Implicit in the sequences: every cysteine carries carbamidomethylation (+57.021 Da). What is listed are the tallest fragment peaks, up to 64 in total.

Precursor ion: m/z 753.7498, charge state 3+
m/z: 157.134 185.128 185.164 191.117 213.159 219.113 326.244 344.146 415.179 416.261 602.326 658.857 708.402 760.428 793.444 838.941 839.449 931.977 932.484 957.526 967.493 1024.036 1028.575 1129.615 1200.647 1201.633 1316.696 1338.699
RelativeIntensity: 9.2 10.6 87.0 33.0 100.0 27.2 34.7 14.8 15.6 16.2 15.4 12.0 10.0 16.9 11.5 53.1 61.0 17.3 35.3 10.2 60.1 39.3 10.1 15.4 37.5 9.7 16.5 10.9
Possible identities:
#1 VLLAGEPELHATAEIIADAVAR, fairly high
Modified residues: none; Precursor mass error: +0.2 ppm; Matched intensity: 77%; Cleavages seen: 10 of 21; Taxon: Amycolatopsis mediterranei
Labelled peaks:
| m/z | ion |
|---|---|
| 157.134 | LA-CO internal |
| 185.128 | LA internal |
| 185.164 | a2 |
| 213.159 | b2 |
| 326.244 | b3 |
| 416.261 | y4 |
| 602.326 | y6 |
| 838.941 | y16++ |
| 839.449 | y16++ iso1 |
| 931.977 | y18++ |
| 932.484 | y18++ iso1 |
| 957.526 | y9 |
| 967.493 | y19++ |
| 1024.036 | y20++ |
| 1028.575 | y10 |
| 1129.615 | y11 |
| 1200.647 | y12 |

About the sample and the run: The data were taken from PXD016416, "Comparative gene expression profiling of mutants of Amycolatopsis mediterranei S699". Species sampled: Amycolatopsis mediterranei S699. The sample: material: cells. The digestion used trypsin. The instrument was Q Exactive.